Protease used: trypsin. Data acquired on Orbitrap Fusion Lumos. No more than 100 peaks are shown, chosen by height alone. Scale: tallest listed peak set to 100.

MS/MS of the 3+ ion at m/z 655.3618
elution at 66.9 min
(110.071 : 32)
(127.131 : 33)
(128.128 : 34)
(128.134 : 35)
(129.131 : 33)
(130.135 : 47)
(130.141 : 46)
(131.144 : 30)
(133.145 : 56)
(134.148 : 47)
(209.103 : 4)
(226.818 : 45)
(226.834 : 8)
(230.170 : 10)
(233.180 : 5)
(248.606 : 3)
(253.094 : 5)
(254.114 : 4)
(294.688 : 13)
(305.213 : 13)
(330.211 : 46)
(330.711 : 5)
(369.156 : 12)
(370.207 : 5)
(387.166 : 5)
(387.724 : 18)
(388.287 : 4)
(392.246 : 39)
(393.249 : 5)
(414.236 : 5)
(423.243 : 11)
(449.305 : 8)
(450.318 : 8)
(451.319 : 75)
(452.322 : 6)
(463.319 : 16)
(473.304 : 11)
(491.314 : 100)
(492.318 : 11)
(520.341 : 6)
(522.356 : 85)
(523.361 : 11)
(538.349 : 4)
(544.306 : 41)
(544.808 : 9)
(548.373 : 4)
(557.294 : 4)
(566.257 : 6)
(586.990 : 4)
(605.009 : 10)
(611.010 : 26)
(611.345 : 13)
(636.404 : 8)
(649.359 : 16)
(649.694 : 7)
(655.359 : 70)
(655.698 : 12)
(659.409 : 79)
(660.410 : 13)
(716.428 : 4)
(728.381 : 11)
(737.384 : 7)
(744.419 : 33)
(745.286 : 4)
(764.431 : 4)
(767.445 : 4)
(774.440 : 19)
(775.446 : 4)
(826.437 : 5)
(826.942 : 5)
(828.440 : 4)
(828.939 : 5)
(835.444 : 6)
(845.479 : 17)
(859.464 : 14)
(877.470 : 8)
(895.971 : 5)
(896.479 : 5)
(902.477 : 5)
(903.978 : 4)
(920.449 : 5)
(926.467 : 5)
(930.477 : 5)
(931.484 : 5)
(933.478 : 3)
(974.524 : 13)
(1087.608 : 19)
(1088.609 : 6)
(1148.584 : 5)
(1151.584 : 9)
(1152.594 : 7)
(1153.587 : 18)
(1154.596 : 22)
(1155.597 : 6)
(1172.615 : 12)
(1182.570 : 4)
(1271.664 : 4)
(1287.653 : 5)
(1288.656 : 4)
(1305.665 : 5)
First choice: [TMTpro]-SVPAW[Dioxidation]LEADHAK[TMTpro]
Estimated confidence: probable, 85%
PTMs: a TMTpro tag on the N-terminus, dioxidation on W5 and a TMTpro tag on K12 | Elemental formula: C76[13C]14H140N18[15N]4O26 | Error: -1.2 ppm | Intensity explained: 76% | Bond coverage: 10 of 11 | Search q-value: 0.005 | Protein match: Small ribosomal subunit protein uS4A (rpsD1, Q6MJ35) | Position in protein: 168-179 | Species: Bdellovibrio bacteriovorus | Precursor neutral mass: 1963.064 Da | Order not fixed by the main ion series: P3-A4
Labelled peaks: 110.071 = imm(H), 127.131 = reporter ion, 128.128 = reporter ion, 128.134 = reporter ion, 129.131 = reporter ion, 130.135 = reporter ion, 130.141 = reporter ion, 131.144 = reporter ion, 133.145 = reporter ion, 134.148 = reporter ion, 209.103 = int(HA), 253.094 = int(DH), 305.213 = whole tag, 330.211 = y3 2+, 330.711 = y3 2+ iso1, 387.166 = int(PAW[Dioxidation]), 387.724 = y4 2+, 392.246 = b1, 393.249 = b1 iso1, 414.236 = y5-H2O 2+, 423.243 = y5 2+, 451.319 = y1, 452.322 = y1 iso1, 463.319 = a2, 473.304 = b2-H2O, 491.314 = b2, 492.318 = b2 iso1, 522.356 = y2, 523.361 = y2 iso1, 544.306 = y7 2+, 544.808 = y7 2+ iso1, 649.359 = parent-H2O 3+, 649.694 = parent-H2O 3+ iso1, 655.359 = parent 3+, 655.698 = parent 3+ iso1, 659.409 = b4, 660.410 = b4 iso1, 728.381 = y10-H2O 2+, 737.384 = y10 2+, 774.440 = y4, 775.446 = y4 iso1, 845.479 = y5, 859.464 = b5-H2O, 877.470 = b5, 974.524 = y6, 1087.608 = y7, 1088.609 = y7 iso1, 1172.615 = b8-H2O, 1287.653 = b9-H2O, 1288.656 = b9-H2O iso1, 1305.665 = b9